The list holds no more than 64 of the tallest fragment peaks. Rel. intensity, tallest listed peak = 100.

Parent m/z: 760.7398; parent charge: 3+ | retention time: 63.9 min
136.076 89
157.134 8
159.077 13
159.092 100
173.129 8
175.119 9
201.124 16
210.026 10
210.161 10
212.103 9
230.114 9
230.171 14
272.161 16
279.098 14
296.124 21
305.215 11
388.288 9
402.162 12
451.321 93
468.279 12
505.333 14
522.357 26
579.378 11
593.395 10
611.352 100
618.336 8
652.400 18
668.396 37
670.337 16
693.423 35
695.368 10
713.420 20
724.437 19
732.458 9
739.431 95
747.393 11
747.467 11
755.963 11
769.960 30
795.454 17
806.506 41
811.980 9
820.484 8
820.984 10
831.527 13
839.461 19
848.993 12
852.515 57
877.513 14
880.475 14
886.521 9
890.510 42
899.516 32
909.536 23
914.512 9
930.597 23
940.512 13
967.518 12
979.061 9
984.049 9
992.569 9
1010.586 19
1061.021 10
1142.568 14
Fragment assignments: 451.321 y1; 611.352 y2; 724.437 y3; 839.461 y4; 940.512 y5; 1142.568 y7; 505.333 b2; 668.396 b3; 739.431 b4; 852.515 b5; 909.536 b6; 1010.586 b7; 992.569 b7-H2O; 159.077 int GT; 212.103 int TQ-H2O; 230.114 int TQ; 272.161 int LGT; 402.162 int GTQD; 136.076 Imm-Y; 305.215 tag ion
Leading candidate: (tmtpro)-SLYALGTQDSTDIC(cam)K(tmtpro)
Assignment confidence: 0.99
Formula: C86[13C]14H164N20[15N]4O33S | Bond coverage: 12 of 14

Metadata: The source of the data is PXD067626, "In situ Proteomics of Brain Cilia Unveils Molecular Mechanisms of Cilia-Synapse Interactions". Species sampled: Mus musculus. The sample: extract: streptavidin-enriched biotinylated proteins; fraction: fraction 6. The protein sample was treated with trypsin for digestion. Acquired with HCD fragmentation.